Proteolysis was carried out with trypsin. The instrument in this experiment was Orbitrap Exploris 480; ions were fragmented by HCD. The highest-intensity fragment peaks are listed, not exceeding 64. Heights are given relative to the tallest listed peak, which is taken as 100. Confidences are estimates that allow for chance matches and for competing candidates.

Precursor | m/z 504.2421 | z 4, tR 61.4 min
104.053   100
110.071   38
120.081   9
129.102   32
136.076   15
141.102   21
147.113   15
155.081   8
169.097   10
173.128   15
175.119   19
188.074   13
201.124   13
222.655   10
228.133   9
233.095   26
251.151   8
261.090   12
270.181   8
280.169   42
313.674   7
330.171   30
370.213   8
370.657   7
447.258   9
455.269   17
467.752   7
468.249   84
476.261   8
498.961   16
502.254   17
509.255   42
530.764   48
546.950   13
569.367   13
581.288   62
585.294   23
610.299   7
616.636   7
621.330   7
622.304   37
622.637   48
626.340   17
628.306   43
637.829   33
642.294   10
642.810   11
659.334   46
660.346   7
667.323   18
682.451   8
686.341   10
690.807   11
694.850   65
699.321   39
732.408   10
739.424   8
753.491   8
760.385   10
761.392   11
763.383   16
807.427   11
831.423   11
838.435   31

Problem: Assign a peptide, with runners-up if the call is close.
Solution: MEDLHNLTGPMTDDRIR, probability 0.99

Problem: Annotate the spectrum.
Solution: 104.05: immonium M, 110.07: immonium H, 155.08: int. GP, 175.12: y1, 222.66: y3++, 228.13: int. NL, 233.10: a2, 251.15: int. LH, 261.09: b2, 280.17: y4++, 370.66: b6++, 502.25: y8++, 509.26: y13+++, 530.76: y9++, 546.95: y14+++, 581.29: y10++, 585.29: y15+++, 628.31: y16+++, 637.83: y11++, 686.34: y12-NH3++, 694.85: y12++, 763.38: y13++
Apparently also in the isolation window: LKDLVIATPDVGGSK, 3+, precursor 504.96. Ions: 147.11: y1, 447.26: y5, 569.37: b5, 659.33: y7, 682.45: b6, 753.49: b7, 760.39: y8, 831.42: y9